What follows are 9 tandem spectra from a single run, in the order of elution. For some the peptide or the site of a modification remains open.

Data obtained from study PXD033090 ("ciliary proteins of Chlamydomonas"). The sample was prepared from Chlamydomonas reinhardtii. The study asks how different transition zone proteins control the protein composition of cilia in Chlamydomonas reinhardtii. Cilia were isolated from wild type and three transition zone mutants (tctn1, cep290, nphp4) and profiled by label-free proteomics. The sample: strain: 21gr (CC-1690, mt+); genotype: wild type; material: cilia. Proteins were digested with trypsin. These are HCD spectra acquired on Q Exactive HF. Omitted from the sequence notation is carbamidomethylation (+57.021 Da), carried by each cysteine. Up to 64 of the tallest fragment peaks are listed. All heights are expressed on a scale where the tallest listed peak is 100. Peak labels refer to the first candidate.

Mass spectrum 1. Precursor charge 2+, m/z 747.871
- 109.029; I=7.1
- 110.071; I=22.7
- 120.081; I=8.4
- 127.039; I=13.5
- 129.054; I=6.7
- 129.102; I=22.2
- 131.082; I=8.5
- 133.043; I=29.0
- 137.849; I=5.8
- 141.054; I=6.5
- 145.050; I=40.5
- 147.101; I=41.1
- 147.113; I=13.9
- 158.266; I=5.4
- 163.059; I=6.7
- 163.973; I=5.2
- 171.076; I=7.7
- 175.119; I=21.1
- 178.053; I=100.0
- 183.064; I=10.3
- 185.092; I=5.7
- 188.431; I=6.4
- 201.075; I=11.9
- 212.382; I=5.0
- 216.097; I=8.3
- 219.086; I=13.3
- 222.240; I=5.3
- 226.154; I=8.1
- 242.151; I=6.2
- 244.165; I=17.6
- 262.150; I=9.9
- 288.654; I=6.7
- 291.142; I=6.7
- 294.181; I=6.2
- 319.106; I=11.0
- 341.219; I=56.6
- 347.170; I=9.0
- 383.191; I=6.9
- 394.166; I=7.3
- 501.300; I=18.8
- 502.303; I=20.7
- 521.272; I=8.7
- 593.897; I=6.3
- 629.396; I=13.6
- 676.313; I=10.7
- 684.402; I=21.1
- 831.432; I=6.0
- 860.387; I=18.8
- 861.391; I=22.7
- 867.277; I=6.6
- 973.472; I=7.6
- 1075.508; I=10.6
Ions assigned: none made
Potential peptides: no peptide assigned
Neutral mass: 1493.727 Da

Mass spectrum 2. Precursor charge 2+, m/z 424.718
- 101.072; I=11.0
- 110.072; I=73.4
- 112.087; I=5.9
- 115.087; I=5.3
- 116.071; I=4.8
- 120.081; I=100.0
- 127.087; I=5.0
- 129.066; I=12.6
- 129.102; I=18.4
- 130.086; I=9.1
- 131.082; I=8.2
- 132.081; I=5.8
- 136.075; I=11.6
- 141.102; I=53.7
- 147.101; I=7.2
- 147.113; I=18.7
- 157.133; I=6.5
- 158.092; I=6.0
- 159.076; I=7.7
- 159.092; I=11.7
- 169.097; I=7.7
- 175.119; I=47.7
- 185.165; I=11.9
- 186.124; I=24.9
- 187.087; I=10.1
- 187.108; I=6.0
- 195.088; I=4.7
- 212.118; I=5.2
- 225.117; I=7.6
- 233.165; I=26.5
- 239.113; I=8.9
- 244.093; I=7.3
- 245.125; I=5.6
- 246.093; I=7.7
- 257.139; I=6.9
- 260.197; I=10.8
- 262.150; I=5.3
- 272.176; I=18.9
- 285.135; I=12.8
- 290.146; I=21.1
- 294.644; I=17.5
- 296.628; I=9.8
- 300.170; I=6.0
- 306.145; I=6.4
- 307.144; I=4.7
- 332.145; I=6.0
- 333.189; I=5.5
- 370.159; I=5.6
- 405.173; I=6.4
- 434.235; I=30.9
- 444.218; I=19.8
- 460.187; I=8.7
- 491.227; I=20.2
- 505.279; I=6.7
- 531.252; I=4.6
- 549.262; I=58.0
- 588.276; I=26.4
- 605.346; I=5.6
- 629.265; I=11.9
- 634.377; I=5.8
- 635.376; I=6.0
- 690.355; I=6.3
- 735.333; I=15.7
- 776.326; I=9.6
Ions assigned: 112.09 -> imm R-NH3, 158.09 -> y1-NH3, 159.09 -> imm W, 175.12 -> y1, 245.13 -> y2-NH3, 262.15 -> y2, 272.18 -> a2, 300.17 -> b2, 333.19 -> y3, 434.24 -> y4, 531.25 -> y5-H2O, 549.26 -> y5, 735.33 -> y6
Potential peptides:
1) LWDTASR: probable, 95%
Modified residues: none; Neutral mass: 847.421 Da

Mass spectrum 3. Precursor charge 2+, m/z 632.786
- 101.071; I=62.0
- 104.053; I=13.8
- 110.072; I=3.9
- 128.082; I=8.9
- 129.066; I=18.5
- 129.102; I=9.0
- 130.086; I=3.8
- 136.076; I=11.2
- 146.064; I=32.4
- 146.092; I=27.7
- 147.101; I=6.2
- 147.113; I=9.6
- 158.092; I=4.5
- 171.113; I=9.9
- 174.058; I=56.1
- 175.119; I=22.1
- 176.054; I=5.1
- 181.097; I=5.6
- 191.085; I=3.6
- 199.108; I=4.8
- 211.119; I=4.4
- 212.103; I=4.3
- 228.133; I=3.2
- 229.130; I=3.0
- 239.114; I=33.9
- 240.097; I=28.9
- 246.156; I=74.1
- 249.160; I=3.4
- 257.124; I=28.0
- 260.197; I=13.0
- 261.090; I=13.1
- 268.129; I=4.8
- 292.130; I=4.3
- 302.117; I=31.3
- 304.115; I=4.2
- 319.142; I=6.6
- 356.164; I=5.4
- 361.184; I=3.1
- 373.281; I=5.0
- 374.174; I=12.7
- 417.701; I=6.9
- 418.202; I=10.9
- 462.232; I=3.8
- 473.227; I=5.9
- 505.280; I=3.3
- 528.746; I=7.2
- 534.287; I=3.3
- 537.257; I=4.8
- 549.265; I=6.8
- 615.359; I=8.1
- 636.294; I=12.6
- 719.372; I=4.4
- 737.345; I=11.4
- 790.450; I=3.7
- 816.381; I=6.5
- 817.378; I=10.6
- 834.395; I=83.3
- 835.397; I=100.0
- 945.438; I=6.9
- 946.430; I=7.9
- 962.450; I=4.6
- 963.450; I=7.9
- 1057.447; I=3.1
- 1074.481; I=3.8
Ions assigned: none made
Potential peptides: no peptide assigned
Neutral mass: 1263.557 Da

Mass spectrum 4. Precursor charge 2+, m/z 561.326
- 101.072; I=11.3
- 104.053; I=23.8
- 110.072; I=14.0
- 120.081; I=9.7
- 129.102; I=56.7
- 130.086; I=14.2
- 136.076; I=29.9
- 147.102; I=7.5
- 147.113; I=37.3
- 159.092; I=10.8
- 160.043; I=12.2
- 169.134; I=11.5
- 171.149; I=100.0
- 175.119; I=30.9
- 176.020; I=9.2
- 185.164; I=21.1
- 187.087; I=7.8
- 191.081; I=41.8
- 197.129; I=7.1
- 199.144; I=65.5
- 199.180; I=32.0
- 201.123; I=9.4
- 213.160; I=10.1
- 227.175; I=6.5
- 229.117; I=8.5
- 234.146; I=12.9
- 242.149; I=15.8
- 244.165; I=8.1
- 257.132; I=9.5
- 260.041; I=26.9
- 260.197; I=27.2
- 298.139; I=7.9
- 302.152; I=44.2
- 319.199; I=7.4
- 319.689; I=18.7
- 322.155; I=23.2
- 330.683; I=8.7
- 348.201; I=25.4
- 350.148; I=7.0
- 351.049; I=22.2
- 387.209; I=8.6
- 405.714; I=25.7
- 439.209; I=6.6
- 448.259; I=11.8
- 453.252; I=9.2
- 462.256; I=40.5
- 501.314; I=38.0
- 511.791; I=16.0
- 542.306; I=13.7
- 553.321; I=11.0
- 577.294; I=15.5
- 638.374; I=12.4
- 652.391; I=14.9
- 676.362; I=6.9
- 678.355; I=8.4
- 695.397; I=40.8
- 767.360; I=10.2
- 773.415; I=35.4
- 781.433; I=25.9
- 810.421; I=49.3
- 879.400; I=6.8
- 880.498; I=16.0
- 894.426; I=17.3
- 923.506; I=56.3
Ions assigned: 110.07 -> imm H, 171.15 -> a2, 175.12 -> y1, 185.16 -> internal-VL-CO, 199.14 -> b2, 201.12 -> internal-LD-CO, 213.16 -> internal-VL, 229.12 -> internal-LD, 319.69 -> y6++, 348.20 -> y7++, 405.71 -> y8++, 453.25 -> y9-H2O++, 462.26 -> y9++, 501.31 -> y5, 511.79 -> y10++, 638.37 -> y6, 678.36 -> b7, 695.40 -> y7, 810.42 -> y8, 923.51 -> y9
Potential peptides:
1) VVLDGHGGLVR: confident, 99%
Modified residues: none; Neutral mass: 1120.637 Da

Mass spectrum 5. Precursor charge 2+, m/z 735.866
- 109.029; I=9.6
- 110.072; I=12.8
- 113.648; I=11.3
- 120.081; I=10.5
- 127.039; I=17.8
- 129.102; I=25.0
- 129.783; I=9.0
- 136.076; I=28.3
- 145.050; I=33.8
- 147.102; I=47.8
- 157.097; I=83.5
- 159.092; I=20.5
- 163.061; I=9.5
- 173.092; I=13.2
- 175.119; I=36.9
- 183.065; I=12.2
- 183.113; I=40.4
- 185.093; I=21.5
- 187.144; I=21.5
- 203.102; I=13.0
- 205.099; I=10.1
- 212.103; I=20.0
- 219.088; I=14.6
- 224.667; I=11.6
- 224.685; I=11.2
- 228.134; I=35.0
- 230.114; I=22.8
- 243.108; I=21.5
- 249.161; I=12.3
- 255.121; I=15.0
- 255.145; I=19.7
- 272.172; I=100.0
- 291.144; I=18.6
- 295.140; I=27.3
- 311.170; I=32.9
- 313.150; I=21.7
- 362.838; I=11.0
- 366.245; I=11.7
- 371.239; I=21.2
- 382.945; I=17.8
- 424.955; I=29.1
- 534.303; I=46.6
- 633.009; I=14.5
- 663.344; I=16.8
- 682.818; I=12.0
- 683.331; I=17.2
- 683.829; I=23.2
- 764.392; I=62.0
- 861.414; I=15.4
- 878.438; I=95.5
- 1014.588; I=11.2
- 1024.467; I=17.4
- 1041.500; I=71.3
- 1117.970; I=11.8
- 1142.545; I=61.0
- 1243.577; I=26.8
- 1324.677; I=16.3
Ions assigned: none made
Potential peptides: none found
Neutral mass: 1469.717 Da

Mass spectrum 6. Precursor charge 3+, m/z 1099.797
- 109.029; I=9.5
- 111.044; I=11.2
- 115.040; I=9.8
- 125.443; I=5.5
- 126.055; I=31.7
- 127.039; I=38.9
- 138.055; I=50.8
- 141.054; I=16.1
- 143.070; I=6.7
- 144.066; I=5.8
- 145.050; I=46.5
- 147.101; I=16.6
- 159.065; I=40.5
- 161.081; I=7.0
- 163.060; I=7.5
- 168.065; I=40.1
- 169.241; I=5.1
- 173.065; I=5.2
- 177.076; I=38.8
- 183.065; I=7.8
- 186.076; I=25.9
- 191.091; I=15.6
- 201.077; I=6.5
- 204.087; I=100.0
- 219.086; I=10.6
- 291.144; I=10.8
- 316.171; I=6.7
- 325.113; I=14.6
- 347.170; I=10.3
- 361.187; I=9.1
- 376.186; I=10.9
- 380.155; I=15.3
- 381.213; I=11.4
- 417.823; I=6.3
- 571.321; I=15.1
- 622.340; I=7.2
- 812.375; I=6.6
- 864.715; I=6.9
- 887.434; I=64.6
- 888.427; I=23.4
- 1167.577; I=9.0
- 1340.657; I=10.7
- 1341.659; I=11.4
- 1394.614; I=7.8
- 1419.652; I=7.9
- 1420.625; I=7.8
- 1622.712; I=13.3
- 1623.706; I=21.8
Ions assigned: none made
Potential peptides: none found
Neutral mass: 3296.369 Da

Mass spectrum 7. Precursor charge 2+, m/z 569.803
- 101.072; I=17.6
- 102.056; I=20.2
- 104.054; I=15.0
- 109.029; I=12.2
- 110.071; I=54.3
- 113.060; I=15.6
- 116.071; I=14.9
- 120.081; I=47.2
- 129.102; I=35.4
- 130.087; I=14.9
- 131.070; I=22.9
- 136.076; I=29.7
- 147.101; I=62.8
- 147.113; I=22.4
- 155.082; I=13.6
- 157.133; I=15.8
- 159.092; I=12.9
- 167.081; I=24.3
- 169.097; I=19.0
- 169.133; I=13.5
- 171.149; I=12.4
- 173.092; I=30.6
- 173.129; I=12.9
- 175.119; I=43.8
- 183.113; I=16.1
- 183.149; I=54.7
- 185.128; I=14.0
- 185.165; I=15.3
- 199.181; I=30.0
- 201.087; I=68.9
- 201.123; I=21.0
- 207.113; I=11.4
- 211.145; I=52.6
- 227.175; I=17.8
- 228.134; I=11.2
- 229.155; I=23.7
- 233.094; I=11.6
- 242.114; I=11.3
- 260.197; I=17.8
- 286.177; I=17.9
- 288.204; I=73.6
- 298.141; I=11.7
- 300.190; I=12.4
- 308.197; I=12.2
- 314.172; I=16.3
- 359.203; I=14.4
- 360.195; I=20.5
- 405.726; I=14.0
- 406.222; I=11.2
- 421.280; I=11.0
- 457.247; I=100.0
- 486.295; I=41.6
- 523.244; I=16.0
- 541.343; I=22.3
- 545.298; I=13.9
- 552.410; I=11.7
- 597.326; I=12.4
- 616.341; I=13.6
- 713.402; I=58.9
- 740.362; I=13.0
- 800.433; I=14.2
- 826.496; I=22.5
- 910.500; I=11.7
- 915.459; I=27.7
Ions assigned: none made
Potential peptides: unidentified
Neutral mass: 1137.591 Da

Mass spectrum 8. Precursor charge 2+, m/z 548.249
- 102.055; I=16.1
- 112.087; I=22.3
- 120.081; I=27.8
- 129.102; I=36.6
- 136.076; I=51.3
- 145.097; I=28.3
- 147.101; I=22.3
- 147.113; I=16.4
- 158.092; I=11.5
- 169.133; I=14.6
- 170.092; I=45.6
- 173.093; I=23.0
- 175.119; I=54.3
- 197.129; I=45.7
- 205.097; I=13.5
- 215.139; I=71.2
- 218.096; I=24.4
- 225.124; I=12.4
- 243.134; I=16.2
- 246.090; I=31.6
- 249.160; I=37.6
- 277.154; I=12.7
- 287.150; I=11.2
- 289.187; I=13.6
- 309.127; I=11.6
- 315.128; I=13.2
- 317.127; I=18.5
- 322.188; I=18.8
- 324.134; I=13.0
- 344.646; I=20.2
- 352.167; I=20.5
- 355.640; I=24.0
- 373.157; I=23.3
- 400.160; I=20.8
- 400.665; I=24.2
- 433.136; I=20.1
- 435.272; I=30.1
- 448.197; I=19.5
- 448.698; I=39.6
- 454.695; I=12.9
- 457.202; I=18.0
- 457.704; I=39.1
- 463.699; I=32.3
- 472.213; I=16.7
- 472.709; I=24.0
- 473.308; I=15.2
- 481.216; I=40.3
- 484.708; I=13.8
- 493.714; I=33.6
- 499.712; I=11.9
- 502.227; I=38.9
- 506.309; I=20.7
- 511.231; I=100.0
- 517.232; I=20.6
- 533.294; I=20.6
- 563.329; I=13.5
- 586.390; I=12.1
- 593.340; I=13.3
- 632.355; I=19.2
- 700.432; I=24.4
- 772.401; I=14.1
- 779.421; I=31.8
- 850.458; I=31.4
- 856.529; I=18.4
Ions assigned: none made
Potential peptides: no confident match
Neutral mass: 1094.483 Da

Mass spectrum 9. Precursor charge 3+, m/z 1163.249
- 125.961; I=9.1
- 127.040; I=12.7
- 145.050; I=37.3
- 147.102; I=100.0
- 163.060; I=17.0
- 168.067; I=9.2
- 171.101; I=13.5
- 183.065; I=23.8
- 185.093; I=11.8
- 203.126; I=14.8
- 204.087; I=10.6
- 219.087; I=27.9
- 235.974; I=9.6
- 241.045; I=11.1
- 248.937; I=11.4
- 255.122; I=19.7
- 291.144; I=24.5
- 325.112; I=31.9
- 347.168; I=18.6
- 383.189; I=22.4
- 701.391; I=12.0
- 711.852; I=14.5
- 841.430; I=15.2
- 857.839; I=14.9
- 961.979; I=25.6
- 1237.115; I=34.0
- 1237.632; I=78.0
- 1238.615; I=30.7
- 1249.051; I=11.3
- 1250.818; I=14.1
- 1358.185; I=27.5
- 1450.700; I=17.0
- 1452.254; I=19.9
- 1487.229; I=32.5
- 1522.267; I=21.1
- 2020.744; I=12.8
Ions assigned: none made
Potential peptides: unassigned
Neutral mass: 3486.725 Da